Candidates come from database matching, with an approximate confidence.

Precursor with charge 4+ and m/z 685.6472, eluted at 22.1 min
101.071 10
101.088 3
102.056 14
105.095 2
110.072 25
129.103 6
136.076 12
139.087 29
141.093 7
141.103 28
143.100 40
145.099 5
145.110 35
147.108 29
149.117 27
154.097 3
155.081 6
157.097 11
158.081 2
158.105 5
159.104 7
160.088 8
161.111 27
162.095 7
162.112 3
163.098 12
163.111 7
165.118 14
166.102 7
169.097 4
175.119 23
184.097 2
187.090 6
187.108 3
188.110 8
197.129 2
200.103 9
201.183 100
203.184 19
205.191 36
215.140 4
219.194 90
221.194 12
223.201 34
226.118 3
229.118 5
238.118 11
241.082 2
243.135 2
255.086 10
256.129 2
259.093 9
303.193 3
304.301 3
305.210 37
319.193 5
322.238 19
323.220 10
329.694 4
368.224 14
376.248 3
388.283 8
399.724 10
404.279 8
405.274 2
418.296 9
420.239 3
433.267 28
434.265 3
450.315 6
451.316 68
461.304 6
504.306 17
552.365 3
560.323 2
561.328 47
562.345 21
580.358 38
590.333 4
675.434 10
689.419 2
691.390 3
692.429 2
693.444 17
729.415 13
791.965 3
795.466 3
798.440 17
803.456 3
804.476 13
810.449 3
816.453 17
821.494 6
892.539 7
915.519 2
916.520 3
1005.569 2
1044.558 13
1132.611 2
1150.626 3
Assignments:
* 451.316 = y1 +K(itraq8)
* 580.358 = y2 +E
* 693.444 = y3 +L
* 821.494 = y4 +Q
* 892.539 = y5 +A
* 1150.626 = y7 +EE
* 791.965 = y8²⁺ +K(itraq8)
* 433.267 = b1 +(itraq8)-Q
* 504.306 = b2 +A
* 561.328 = b3 +G
* 729.415 = b5 +PA
* 816.453 = b6 +S
* 915.519 = b7 +V
* 1044.558 = b8 +E
* 795.466 = b10²⁺ +LK(itraq8)
* 562.345 = y2-H2O
* 675.434 = y3-H2O
* 804.476 = y4-NH3
* 1132.611 = y7-H2O
* 798.440 = b6-H2O
* 405.274 = a1
* 226.118 = internal-AGP
* 238.118 = internal-PAS-H2O
* 256.129 = internal-PAS
* 691.390 = internal-K(itraq8)EE
* 101.071 = immonium Q
* 102.056 = immonium E
* 305.210 = whole tag
Match: (itraq8)-QAGPASVELK(itraq8)EEAQLEK(itraq8)
Certainty: 0.99
Theoretical neutral mass: 2738.5582 Da; Precursor error: +0.5 ppm; Bond coverage: 14 of 16; From protein: Protein disulfide-isomerase (A0A3Q1H9U4); Order taken from the database: P4-A5

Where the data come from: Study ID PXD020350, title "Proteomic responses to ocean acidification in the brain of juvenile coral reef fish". Species of origin: Acanthochromis polyacanthus. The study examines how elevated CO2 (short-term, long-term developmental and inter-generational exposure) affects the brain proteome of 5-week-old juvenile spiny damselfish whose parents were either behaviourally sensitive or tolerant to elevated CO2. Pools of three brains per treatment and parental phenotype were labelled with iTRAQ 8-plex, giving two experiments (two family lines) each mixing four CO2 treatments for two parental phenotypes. Recorded for this sample: material: whole brain; time: juvenile, 5 weeks old; extract: protein, tryptic peptides, SCX fractionated; mixed channels: control and elevated CO2 (short-term, long-term, inter-generational) for sensitive and tolerant parental phenotypes. Enzymatic digestion was performed using trypsin. Run on Q Exactive HF.